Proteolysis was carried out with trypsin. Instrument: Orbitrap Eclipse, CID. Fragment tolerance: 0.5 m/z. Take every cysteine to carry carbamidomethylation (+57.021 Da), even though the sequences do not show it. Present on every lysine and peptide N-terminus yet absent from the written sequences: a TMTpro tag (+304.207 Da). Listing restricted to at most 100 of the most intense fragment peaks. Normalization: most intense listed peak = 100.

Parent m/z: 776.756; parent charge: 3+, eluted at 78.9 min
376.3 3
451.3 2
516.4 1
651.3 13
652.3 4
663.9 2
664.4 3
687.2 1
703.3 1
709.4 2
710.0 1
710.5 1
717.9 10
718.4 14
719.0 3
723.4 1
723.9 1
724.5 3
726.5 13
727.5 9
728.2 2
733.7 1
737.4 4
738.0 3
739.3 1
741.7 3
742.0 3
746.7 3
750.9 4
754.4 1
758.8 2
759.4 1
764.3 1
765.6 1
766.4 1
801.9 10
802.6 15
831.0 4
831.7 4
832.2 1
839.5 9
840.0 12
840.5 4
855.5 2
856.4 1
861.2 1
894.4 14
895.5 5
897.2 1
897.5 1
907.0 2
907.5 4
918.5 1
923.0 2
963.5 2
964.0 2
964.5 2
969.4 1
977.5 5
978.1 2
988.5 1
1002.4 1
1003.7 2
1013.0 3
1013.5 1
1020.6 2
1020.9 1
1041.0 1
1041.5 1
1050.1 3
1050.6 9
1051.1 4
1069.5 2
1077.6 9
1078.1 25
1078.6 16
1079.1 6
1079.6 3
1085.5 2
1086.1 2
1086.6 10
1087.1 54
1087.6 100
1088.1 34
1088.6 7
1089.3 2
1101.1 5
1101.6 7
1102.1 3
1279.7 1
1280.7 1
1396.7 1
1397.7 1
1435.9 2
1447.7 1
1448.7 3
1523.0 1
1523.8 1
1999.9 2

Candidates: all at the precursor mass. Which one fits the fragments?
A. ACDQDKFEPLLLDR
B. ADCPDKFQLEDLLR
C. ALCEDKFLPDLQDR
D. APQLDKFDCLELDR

The answer is A, ACDQDKFEPLLLDR.

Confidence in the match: 0.99
Fragment annotation: {"b1": 376.3, "b3": 651.3, "b3 isotope": 652.3, "b6²⁺": 663.9, "y9²⁺": 718.4, "y6": 726.5, "b7²⁺": 737.4, "b8²⁺": 801.9, "y11²⁺": 839.5, "y7": 855.5, "y7 isotope": 856.4, "b5": 894.4, "b5 isotope": 895.5, "b10²⁺": 907.0, "b11²⁺": 963.5, "y13²⁺": 977.5, "b13²⁺": 1077.6}